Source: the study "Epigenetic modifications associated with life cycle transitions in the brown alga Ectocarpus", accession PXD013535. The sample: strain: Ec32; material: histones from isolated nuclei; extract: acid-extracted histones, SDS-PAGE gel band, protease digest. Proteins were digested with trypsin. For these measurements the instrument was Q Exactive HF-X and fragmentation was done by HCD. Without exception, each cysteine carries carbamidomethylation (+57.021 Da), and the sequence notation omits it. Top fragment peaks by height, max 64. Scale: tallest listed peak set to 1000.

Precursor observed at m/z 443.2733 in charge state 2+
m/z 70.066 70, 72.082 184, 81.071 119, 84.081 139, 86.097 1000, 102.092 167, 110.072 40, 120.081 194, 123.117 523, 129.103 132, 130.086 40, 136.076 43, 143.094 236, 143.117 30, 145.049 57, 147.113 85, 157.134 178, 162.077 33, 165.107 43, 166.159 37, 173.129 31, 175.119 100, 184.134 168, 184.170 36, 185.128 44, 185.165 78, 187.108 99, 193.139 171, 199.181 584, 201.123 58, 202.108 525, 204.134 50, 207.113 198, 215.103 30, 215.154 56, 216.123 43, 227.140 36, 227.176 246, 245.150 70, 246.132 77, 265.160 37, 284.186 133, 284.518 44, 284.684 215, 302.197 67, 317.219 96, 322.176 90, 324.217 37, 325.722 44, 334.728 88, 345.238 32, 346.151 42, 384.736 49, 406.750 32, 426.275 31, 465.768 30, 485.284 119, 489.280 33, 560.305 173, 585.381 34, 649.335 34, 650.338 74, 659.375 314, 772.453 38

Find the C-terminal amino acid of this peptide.
It is lysine (K).

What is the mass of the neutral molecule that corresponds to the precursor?
Computed: 884.532 Da. Method: (m/z − 1.00728) × 2.

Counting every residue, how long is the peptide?
9 residues in total.

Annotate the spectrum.
72.082 -> imm V; 84.081 -> imm K-NH3; 86.097 -> imm L/I; 129.103 -> y1-H2O; 130.086 -> y1-NH3; 147.113 -> y1; 199.181 -> a2; 227.176 -> b2; 317.219 -> y3; 560.305 -> y6; 659.375 -> y7; 772.453 -> y8

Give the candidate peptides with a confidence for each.
LLVGADGLK (98%)

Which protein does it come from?
Monooxygenase, FAD-binding (Esi_0037_0080, D8LLN1), residues 183 to 191.